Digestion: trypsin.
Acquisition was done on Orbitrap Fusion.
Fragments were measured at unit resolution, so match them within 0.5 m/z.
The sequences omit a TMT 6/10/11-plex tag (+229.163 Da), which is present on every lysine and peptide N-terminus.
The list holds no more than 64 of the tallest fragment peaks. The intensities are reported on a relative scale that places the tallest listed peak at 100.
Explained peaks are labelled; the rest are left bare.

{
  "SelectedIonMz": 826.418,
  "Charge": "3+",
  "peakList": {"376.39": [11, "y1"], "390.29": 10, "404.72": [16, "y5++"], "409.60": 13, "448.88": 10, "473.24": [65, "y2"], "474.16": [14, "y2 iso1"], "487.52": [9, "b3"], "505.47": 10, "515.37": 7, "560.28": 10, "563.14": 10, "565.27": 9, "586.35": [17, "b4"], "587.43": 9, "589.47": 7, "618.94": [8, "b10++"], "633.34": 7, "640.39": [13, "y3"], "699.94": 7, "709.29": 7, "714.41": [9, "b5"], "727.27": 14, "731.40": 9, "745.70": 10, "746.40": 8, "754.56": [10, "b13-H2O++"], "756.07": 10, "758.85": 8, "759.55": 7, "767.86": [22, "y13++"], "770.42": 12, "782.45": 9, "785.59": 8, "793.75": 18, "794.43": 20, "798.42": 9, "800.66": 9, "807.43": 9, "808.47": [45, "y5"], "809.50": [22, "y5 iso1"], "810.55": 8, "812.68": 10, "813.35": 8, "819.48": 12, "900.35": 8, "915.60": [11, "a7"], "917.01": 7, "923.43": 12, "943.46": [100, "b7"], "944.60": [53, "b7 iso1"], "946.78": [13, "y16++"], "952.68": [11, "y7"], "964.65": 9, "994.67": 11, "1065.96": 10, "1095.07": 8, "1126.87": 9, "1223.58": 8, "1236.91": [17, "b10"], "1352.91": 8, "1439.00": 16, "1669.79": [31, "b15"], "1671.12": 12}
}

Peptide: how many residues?
The peptide is 20 residues long.

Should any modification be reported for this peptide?
Yes, this peptide has phosphorylation on S18.

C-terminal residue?
K = lysine.

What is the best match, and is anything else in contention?
GISVQNDPPVDSSGSPAS[+79.9663]PK
Estimated confidence: 0.99
Other contenders: none

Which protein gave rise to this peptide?
Tripeptidyl-peptidase 2 (TppII, Q9V6K1), residues 1165 to 1184.

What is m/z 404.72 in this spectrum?
Ion: y5++. m/z: 404.72. Corresponds to the last 5 residues (PASPK), charge 2+.